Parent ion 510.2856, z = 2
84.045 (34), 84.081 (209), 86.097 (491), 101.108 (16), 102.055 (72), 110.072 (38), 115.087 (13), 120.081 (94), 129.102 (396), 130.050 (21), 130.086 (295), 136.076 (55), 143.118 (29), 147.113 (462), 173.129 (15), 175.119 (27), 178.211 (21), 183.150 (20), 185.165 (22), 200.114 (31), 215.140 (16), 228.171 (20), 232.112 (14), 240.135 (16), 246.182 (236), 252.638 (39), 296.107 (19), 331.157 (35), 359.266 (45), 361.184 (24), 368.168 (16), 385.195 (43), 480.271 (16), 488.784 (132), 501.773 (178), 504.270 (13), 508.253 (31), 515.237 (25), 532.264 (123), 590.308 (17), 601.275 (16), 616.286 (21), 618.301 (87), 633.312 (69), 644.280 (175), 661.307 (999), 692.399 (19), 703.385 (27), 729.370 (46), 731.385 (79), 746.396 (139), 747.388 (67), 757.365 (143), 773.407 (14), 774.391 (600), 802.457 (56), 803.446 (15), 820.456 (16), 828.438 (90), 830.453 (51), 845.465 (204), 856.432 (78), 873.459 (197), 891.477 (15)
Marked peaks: none made
Best candidate: no peptide assigned

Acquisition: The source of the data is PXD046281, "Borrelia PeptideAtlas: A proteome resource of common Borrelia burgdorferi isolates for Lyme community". Sample species: Borreliella burgdorferi. Conditions of this sample: run type: fraction series; strain: B31-5A4; extract: total proteome, high pH reversed-phase fractionation; fraction: fraction 14.